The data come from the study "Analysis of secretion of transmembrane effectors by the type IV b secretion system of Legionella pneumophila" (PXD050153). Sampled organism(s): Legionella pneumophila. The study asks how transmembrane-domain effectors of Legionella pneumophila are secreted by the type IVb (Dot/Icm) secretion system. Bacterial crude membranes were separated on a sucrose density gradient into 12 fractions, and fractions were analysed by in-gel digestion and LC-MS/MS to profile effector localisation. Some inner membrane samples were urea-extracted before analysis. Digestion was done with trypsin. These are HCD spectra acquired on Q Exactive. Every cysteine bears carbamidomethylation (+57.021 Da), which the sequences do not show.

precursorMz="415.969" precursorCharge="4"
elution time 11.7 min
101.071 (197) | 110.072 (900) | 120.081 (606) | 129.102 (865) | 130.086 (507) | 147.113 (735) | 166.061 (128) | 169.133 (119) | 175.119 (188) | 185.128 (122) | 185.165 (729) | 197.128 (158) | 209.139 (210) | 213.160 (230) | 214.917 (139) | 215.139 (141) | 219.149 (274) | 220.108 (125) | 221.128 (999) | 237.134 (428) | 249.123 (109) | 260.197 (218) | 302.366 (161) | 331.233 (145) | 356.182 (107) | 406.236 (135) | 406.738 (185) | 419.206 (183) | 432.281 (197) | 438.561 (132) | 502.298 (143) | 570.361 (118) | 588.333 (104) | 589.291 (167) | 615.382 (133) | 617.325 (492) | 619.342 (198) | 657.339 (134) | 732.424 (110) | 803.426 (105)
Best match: TFVHVHHNEQTALK
Estimated confidence: 99%
Close rivals: none
PTMs: none
Share of listed intensity explained: 60%
Cleavages seen: 7 of 13
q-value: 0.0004
Observed mass: 1659.847 Da
Residues whose order the peaks leave open: T1-F2, H4-H7, N8-Q10
Fragment ions:
101.071 (197) [imm(Q)] | 110.072 (900) [imm(H)] | 120.081 (606) [imm(F)] | 129.102 (865) [y1-H2O] | 130.086 (507) [y1-NH3] | 147.113 (735) [y1] | 166.061 (128) [?] | 169.133 (119) [?] | 175.119 (188) [?] | 185.128 (122) [AL internal] | 185.165 (729) [?] | 197.128 (158) [?] | 209.139 (210) [VH-CO internal] | 213.160 (230) [?] | 214.917 (139) [?] | 215.139 (141) [?] | 219.149 (274) [?] | 220.108 (125) [?] | 221.128 (999) [a2] | 237.134 (428) [VH internal] | 249.123 (109) [b2] | 260.197 (218) [y2] | 302.366 (161) [?] | 331.233 (145) [y3] | 356.182 (107) [?] | 406.236 (135) [?] | 406.738 (185) [?] | 419.206 (183) [?] | 432.281 (197) [y4] | 438.561 (132) [y11^3] | 502.298 (143) [?] | 570.361 (118) [?] | 588.333 (104) [?] | 589.291 (167) [?] | 615.382 (133) [?] | 617.325 (492) [?] | 619.342 (198) [?] | 657.339 (134) [y11^2] | 732.424 (110) [?] | 803.426 (105) [y7]